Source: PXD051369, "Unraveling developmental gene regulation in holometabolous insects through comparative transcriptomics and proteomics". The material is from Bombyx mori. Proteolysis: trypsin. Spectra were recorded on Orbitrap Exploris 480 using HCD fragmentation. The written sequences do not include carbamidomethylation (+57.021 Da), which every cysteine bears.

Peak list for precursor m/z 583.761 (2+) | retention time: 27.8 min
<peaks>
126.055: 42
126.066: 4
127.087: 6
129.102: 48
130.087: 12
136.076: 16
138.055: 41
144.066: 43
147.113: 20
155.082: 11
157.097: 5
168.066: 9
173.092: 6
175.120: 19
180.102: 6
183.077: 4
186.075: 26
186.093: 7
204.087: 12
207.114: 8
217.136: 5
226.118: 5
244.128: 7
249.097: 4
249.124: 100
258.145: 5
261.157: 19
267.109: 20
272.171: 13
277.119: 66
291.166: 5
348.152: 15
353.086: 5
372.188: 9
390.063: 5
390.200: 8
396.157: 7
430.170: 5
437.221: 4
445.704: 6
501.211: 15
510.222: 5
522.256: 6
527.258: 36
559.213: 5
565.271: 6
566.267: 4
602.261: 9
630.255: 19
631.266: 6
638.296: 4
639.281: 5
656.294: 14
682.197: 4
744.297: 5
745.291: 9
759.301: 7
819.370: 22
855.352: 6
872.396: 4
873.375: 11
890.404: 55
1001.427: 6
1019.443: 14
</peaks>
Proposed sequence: FEAYEHENK
Assignment confidence: 99%
PTMs: none | Share of listed intensity explained: 60% | Bond coverage: 8 of 8 | Species: Bombyx mori | Stretches of unproven order: none
Fragment matches:
249.124: a2
277.119: b2
890.404: y7
129.102: y1-H2O
527.258: y4
819.370: y6
147.113: y1
267.109: EH internal
261.157: y2
136.076: Y immonium
501.211: AYEH internal
348.152: b3
1019.443: y8
656.294: y5
130.087: y1-NH3
873.375: y7-NH3
372.188: y3-H2O
390.200: y3
244.128: y2-NH3
759.301: b6-H2O
1001.427: y8-H2O
445.704: y7^2+
639.281: y5-NH3
430.170: YEH internal
510.222: y8^2+
559.213: YEHE internal
872.396: y7-H2O
638.296: y5-H2O
249.097: EH-H2O internal